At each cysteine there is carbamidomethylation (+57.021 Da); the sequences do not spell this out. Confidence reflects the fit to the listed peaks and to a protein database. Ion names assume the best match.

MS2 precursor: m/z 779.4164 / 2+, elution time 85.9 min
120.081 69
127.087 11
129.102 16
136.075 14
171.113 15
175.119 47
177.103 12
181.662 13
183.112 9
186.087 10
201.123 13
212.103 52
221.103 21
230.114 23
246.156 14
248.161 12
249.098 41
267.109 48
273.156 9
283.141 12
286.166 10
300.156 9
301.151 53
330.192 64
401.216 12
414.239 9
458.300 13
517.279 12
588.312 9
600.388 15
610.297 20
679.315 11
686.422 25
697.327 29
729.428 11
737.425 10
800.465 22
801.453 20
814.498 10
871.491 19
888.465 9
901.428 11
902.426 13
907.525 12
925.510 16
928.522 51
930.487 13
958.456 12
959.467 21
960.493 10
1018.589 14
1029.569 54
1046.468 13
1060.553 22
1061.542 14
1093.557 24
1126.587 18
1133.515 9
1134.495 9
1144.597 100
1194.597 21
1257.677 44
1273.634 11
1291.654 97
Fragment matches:
y1 +R	175.119
y2 +A	246.156
y5 +QLL	600.388
y6 +E	729.428
y7 +A	800.465
y8 +A	871.491
y9 +G	928.522
y10 +T	1029.569
y11 +D	1144.597
y12 +I	1257.677
b3 +ASA	230.114
b4 +A	301.151
b5 +I	414.239
b11	958.456
y11-H2O	1126.587
b3-H2O	212.103
b4-H2O	283.141
a4	273.156
int AID	300.156
Proposed sequence: ASAAIDTGAAEQLLAR, confident
PTMs: none
Molecular formula: C65H112N20O24
Cleavages seen: 11 of 15
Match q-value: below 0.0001
Protein match: Anthranilate phosphoribosyltransferase (trpD, P9WFX5)
Organism: Mycobacterium tuberculosis
Order not shown by the fragments: A1-A3, Q12-L14

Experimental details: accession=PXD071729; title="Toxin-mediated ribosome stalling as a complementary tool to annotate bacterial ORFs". The specimen is from Mycobacterium tuberculosis H37Rv. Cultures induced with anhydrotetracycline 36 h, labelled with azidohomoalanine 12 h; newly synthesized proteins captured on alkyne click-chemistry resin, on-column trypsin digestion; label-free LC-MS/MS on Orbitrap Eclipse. Protease for the digest: trypsin. Spectra from Orbitrap Eclipse.